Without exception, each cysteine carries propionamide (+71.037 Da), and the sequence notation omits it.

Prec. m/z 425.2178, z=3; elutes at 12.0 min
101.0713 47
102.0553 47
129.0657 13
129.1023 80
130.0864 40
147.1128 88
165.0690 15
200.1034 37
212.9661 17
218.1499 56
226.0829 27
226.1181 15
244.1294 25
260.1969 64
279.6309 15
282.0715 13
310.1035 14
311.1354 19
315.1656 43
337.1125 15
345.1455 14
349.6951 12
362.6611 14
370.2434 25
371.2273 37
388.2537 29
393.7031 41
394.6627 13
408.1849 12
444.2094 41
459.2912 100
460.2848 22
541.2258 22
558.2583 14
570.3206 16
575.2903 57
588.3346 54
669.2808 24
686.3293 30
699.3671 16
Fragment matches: y1 147.11; y2 260.20; y3 388.25; y4 459.29; y5 588.33; b2 244.13; b3 315.17; b4 444.21; b5 558.26; b5^2+ 279.63; b7^2+ 408.18; y1-H2O 129.10; y1-NH3 130.09; y3-H2O 370.24; y3-NH3 371.23; y5-H2O 570.32; y6-NH3 699.37; y6-H2O^2+ 349.70; b2-H2O 226.12; b5-NH3 541.23; b6-NH3 669.28; internal AQ 200.10; Imm-Q 101.07; Imm-E 102.06
Top candidate: KDAENQEAQLK [near certain, 99%]
Mass error: +0.5 ppm
Explained intensity: 70%
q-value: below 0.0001

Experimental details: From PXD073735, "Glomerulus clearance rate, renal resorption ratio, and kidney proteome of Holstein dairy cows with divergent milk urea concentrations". Sample from Bos taurus. Sample conditions: strain: German Holstein; material: kidney cortex and medulla; medium: total mixed ration, 15% crude protein. The enzyme used for digestion was trypsin. These spectra were measured on Q Exactive HF.